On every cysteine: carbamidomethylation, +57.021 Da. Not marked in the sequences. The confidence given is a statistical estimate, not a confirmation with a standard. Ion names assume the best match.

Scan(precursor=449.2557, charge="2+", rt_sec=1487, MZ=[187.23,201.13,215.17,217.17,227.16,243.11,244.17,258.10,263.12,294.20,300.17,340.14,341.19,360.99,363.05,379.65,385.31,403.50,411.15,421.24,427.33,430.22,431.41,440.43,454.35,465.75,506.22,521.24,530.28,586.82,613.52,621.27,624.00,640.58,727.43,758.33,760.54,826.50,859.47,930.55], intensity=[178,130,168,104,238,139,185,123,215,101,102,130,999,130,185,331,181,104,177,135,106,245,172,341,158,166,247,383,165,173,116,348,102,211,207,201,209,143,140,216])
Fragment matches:
244.17 → y2
341.19 → y3
454.35 → y4
640.58 → y6
385.31 → y7++
826.50 → y8
258.10 → b3
227.16 → y2-NH3
440.43 → prec-H2O++
Match: AGESVLPPK
Match probability: 99%
Formula: C40H68N10O13
Mass error: +0.1 ppm
Share of listed intensity explained: 32%
Cleavages seen: 6 of 8
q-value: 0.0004
Organism: Mus musculus
Measured neutral mass: 896.497 Da
Residues the ladder does not order: S4-V5, P8-K9

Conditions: Sample origin: Mus musculus. Recorded for this sample: material: oncogene-expressing (E1A, HRas G12V) mouse embryonic fibroblasts; genotype: Rnf144b knockdown (shRNA); medium: DMEM with 10% FBS. Peptides were generated by digestion with trypsin. Instrument and fragmentation method: Orbitrap Eclipse, HCD. Fragment m/z values are accurate only to about 0.5.